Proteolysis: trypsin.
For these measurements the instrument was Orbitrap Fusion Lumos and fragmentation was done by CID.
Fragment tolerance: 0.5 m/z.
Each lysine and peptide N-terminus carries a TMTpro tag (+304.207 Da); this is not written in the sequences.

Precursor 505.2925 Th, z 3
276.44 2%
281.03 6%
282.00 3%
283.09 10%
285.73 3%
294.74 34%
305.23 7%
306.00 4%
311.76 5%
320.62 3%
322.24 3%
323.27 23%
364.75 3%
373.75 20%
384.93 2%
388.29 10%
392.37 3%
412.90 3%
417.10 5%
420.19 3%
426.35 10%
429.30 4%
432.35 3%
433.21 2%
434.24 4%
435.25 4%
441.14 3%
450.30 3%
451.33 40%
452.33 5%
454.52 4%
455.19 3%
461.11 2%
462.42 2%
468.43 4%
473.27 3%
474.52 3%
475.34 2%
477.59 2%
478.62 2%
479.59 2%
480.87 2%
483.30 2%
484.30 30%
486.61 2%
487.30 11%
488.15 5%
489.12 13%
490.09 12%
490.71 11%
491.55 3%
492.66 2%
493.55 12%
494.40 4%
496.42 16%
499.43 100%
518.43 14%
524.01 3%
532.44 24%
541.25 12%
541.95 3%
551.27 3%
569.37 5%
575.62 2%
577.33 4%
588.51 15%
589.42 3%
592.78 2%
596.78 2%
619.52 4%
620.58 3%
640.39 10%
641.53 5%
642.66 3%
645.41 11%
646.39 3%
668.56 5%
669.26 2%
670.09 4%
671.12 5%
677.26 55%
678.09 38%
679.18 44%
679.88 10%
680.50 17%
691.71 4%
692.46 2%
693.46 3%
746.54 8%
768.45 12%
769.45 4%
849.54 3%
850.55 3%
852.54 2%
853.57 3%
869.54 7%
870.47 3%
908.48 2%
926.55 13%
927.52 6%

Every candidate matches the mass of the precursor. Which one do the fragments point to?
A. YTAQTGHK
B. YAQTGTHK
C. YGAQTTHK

A
Totals of matched b and y ions: 16 for A, 11 for B and 8 for C.

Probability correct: 0.99
Matched peaks: 294.74 = y2++, 323.27 = y3++, 373.75 = y4++, 426.35 = b5-H2O++, 451.33 = y1+, 452.33 = y1+ isotope, 499.43 = p-H2O+++, 532.44 = b7++, 541.25 = a2+, 569.37 = b2+, 588.51 = y2+, 589.42 = y2+ isotope, 640.39 = b3+, 641.53 = b3+ isotope, 645.41 = y3+, 646.39 = y3+ isotope, 746.54 = y4+, 768.45 = b4+, 769.45 = b4+ isotope, 869.54 = b5+, 870.47 = b5+ isotope, 926.55 = b6+